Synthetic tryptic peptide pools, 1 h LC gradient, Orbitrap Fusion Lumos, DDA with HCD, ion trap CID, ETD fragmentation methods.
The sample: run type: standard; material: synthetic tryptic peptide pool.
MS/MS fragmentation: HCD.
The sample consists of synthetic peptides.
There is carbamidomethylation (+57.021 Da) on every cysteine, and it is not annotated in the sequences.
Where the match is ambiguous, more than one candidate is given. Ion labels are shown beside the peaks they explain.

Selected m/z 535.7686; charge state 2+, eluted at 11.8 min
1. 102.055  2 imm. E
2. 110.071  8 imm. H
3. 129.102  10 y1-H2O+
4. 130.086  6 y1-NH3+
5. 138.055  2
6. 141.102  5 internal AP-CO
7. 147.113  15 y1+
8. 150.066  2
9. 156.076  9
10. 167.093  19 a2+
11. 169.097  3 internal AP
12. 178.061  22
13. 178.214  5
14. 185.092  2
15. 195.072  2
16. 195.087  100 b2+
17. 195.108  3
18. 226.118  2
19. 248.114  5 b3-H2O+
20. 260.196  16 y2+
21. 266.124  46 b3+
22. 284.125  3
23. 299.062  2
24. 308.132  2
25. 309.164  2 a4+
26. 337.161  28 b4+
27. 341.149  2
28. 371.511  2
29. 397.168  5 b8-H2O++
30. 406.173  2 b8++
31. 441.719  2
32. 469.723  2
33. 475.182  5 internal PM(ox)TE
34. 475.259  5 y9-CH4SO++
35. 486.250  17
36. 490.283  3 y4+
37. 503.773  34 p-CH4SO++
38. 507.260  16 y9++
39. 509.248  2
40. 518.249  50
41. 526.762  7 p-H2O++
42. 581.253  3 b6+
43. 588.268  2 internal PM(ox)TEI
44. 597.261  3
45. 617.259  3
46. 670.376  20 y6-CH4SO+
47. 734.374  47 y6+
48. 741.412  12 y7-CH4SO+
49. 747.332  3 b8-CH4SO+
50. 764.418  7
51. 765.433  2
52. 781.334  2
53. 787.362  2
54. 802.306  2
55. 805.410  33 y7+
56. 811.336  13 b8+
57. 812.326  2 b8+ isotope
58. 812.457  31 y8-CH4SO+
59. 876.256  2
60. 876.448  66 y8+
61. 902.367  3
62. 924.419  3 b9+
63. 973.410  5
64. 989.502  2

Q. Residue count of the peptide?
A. Peptide length = 10 residues.

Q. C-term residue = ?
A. Lysine (K).

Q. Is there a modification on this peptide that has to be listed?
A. Yes, it carries oxidation on M6.

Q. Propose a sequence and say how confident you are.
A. GHAAPM(ox)TEIK, very high, 99%

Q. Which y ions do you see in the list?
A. y1, y2, y4, y6, y7, y8 and y9.

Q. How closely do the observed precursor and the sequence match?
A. The theoretical m/z is 535.7686, which gives an error of 0.0 ppm.